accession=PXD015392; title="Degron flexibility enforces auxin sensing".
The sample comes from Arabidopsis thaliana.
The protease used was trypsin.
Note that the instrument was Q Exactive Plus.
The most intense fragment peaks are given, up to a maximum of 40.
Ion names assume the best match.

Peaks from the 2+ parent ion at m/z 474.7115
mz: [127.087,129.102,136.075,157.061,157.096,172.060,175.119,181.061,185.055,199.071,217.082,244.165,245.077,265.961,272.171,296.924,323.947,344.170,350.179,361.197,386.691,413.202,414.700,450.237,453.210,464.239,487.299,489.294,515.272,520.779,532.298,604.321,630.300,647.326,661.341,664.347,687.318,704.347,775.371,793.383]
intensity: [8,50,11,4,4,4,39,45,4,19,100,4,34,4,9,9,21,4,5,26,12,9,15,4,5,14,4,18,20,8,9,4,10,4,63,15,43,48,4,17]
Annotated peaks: 175.119 = y1; 217.082 = a2; 245.077 = b2; 344.170 = y2-NH3; 361.197 = y2; 515.272 = y3-NH3; 532.298 = y3; 630.300 = y4-NH3; 647.326 = y4; 687.318 = y5-NH3; 704.347 = y5
Match: DEGDK[Carbamyl]WR [fairly high, 90%]
Modified residues: carbamylation on K5 | Chemical formula: C39H57N13O15 | Mass error: -1.3 ppm | Share of listed intensity explained: 46% | Protein match: Glutathione S-transferase class-mu 26 kDa isozyme (P08515) | Protein positions: 36-42 | Organism: Schistosoma japonicum | Residues the ladder does not order: D1-E2